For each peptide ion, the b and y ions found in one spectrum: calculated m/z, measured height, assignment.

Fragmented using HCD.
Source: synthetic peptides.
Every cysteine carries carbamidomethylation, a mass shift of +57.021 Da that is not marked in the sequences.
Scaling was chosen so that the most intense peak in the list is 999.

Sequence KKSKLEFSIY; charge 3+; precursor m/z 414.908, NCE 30
129.10: 260 <b2++>
182.08: 999 <y1>
257.20: 40 <b2>
344.23: 20 <b3>
357.73: 20 <b6++>
431.26: 70 <b7++>
472.32: 20 <b4>
474.78: 220 <b8++>
531.32: 100 <b9++>
585.41: 50 <b5>
714.45: 100 <b6>
861.52: 80 <b7>
948.55: 130 <b8>

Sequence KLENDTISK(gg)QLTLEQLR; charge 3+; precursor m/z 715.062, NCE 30
175.12: 200 <y1>
242.19: 50 <b2>
243.14: 50 <b4++>
288.20: 50 <y2>
416.26: 130 <y3>
485.27: 50 <b4>
545.30: 310 <y4>
572.30: 60 <b9++>
600.30: 110 <b5>
621.86: 60 <y9++>
636.33: 50 <b10++>
658.39: 360 <y5>
692.88: 60 <b11++>
701.35: 110 <b6>
759.44: 999 <y6>
814.43: 320 <b7>
872.52: 609 <y7>
901.46: 270 <b8>
1000.58: 280 <y8>
1143.60: 50 <b9>
1242.72: 50 <y9>
1329.75: 60 <y10>

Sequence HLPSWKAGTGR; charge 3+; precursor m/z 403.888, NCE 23
175.12: 20 <y1>
231.13: 10 <y5++>
251.15: 420 <b2>
295.17: 60 <y6++>
333.19: 20 <y3>
375.21: 30 <b6++>
388.21: 40 <y7++>
390.21: 240 <y4>
410.73: 90 <b7++>
431.73: 30 <y8++>
435.24: 60 <b4>
461.25: 609 <y5>
480.26: 999 <y9++>
536.80: 170 <y10++>
589.34: 70 <y6>
621.31: 150 <b5>
749.41: 20 <b6>
775.42: 20 <y7>
862.45: 10 <y8>